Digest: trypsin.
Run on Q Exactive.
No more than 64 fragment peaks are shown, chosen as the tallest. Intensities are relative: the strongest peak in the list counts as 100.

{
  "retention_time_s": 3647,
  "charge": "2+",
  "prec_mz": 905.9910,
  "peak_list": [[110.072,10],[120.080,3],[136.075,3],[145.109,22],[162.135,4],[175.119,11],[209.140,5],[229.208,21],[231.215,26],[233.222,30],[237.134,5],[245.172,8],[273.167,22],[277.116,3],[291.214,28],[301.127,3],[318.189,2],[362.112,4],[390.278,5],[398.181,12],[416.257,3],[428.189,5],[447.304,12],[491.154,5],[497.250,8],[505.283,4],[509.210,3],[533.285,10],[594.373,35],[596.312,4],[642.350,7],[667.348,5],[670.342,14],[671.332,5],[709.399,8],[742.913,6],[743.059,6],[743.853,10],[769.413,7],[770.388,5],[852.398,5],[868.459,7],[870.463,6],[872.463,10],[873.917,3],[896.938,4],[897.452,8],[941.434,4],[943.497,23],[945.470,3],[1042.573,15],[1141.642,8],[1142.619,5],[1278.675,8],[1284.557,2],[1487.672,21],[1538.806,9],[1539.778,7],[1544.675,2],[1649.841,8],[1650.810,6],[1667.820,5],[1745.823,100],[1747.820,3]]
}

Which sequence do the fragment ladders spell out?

Since the precursor at m/z 905.9910 has charge 2+, its neutral mass is 1809.967 Da.

With water plus a proton (19.018) as the starting point, the y ladder from the C-terminus reads:
y1 291.214: +272.196 = K(+144.10)
y2 390.278: +99.064 = V
y3 447.304: +57.026 = G
y4 594.373: +147.069 = F
y5 709.399: +115.026 = D
y6 872.463: +163.064 = Y
y7 943.497: +71.034 = A
y8 1042.573: +99.076 = V
y9 1141.642: +99.069 = V
y(n) 1538.806: +397.164 = an open gap
What is left from the last y ion to MH+: 272.17 = Q with the terminal +144.10

Stepping through the b ions from the N-terminus, beginning from a proton (1.007):
b1 273.167: +272.160 = Q with the terminal +144.10
b3 533.285: +260.118 = a gap (could be L/I + M(+15.99), or P + Y, in either order)
b4 670.342: +137.057 = H
b5 769.413: +99.071 = V

Putting the steps together: [+144.1021]-Q[gap 260.118]HVVAYDFGVK[+144.1021]. This is not a full sequence.

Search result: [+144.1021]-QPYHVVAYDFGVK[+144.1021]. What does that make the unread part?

Gap 260.118 -> PY (260.116)
The peptide's calculated mass is 1809.966 Da.

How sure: 99%
Peak identities: y4 (594.37) | y1 (291.21) | y7 (943.50) | b1 (273.17) | intact tag (145.11) | y8 (1042.57) | b4 (670.34) | y3 (447.30) | int. PYH (398.18) | y6 (872.46) | b3 (533.29) | imm(H) (110.07) | y12 (1538.81) | y9 (1141.64) | a1 (245.17) | y5 (709.40) | int. PYHV (497.25) | b5 (769.41) | a4 (642.35) | y2 (390.28) | a3 (505.28) | imm(F) (120.08) | imm(Y) (136.08)